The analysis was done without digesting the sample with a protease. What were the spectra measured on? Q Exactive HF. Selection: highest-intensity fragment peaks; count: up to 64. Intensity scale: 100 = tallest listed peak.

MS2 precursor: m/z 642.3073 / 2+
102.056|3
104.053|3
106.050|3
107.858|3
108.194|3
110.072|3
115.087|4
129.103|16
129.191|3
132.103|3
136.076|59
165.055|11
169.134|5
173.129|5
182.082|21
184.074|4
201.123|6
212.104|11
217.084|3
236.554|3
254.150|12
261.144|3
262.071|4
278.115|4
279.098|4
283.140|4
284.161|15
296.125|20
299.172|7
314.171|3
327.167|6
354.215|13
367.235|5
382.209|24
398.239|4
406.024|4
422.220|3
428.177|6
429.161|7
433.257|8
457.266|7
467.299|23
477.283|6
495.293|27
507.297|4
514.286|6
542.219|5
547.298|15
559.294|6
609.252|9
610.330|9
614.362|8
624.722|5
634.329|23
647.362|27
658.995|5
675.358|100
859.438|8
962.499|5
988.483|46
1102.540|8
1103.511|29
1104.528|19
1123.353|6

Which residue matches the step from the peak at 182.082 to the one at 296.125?
Gap of 114.043 observed, consistent with residue mass 114.043 for asparagine (N).

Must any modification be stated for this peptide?
No, none.

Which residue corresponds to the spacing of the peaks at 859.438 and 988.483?
The two peaks differ by 129.045; this matches glutamate (E), residue mass 129.043.

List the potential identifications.
RIYNQPSENY 99%

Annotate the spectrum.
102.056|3 [imm(E)]
104.053|3 [?]
106.050|3 [?]
107.858|3 [?]
108.194|3 [?]
110.072|3 [?]
115.087|4 [?]
129.103|16 [?]
129.191|3 [?]
132.103|3 [?]
136.076|59 [imm(Y)]
165.055|11 [?]
169.134|5 [?]
173.129|5 [?]
182.082|21 [y1]
184.074|4 [?]
201.123|6 [?]
212.104|11 [?]
217.084|3 [internal SE]
236.554|3 [?]
254.150|12 [?]
261.144|3 [?]
262.071|4 [?]
278.115|4 [y2-H2O]
279.098|4 [y2-NH3]
283.140|4 [?]
284.161|15 [?]
296.125|20 [y2]
299.172|7 [?]
314.171|3 [?]
327.167|6 [?]
354.215|13 [?]
367.235|5 [?]
382.209|24 [?]
398.239|4 [?]
406.024|4 [?]
422.220|3 [?]
428.177|6 [internal PSEN]
429.161|7 [?]
433.257|8 [b3]
457.266|7 [?]
467.299|23 [?]
477.283|6 [?]
495.293|27 [?]
507.297|4 [?]
514.286|6 [?]
542.219|5 [?]
547.298|15 [b4]
559.294|6 [?]
609.252|9 [y5]
610.330|9 [?]
614.362|8 [?]
624.722|5 [?]
634.329|23 [?]
647.362|27 [a5]
658.995|5 [?]
675.358|100 [b5]
859.438|8 [b7]
962.499|5 [?]
988.483|46 [b8]
1102.540|8 [b9]
1103.511|29 [?]
1104.528|19 [?]
1123.353|6 [?]

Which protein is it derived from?
Transmembrane 6 superfamily member 1 (TM6SF1, Q9BZW5), residues 187 to 196.